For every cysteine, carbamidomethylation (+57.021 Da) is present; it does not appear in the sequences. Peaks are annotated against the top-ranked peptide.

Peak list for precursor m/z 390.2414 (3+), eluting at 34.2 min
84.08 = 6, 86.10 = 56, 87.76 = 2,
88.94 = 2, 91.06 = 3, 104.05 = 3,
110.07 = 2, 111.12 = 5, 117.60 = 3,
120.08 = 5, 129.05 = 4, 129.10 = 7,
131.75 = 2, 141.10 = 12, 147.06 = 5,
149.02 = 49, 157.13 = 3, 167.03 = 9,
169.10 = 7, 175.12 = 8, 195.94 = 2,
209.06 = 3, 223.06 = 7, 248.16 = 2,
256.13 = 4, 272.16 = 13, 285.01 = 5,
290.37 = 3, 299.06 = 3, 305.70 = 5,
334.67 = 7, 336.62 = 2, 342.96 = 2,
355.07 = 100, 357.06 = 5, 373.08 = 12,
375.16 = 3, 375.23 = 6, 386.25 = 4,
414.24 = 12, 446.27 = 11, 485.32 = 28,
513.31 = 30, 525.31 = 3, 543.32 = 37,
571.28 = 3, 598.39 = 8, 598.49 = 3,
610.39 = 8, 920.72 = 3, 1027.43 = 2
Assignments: 86.10: immonium L/I, 175.12: y1+, 256.13: internal PAS, 272.16: y5++, 375.23: y3+, 386.25: a4+, 414.24: b4+, 446.27: y4+, 485.32: a5+, 513.31: b5+, 525.31: y5-H2O+, 543.32: y5+
Plausible peptides:
1) RGTVVIPASLR (confidence 0.99)
Theoretical neutral mass: 1167.7088 Da; Precursor mass error: -5.5 ppm; Observed mass: 1167.702 Da

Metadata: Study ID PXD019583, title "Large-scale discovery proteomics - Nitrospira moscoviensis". Organism of origin: Nitrospira moscoviensis. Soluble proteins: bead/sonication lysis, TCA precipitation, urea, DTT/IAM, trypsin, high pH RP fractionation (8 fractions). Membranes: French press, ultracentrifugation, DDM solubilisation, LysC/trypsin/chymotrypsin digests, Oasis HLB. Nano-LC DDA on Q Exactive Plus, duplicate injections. Experimental condition: run type: fraction series; strain: M-1; genome: NZ_CP011801.1; material: cells; medium: NOB mineral salts medium with nitrite; setting: membrane bioreactor, steady state; extract: soluble protein fraction, high pH reversed-phase fractionated; fraction: high pH fraction 7. The peptides come from proteins digested with trypsin.